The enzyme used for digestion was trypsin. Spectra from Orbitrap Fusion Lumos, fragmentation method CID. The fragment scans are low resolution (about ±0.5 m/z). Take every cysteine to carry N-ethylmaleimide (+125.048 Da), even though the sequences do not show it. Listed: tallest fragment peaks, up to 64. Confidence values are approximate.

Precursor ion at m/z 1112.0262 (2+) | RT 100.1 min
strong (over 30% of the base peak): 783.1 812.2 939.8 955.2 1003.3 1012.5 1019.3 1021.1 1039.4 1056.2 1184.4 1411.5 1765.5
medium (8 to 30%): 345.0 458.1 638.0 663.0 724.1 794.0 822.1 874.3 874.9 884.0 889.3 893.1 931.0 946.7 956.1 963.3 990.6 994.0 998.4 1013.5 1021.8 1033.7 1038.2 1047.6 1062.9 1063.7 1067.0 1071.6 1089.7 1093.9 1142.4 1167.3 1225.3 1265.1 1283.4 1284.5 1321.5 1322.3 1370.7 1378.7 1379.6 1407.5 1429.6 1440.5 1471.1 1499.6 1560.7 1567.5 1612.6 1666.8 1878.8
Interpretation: LEAPEAIESNIYVMTEEER
ID confidence: confident, 99%
Mods: none; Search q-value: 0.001; Stretches of unproven order: L1-A3, P4-A6, N10-I11, T15-R19
Ions assigned:
663.0 y5+
724.1 b7+
794.0 y6+
893.1 y7+
955.2 y16++
1056.2 y8+
1167.3 b11+
1283.4 y10+
1284.5 y10+ 13C
1370.7 y11+
1411.5 b13-H2O+
1429.6 b13+
1499.6 y12+
1560.7 b14+
1612.6 y13+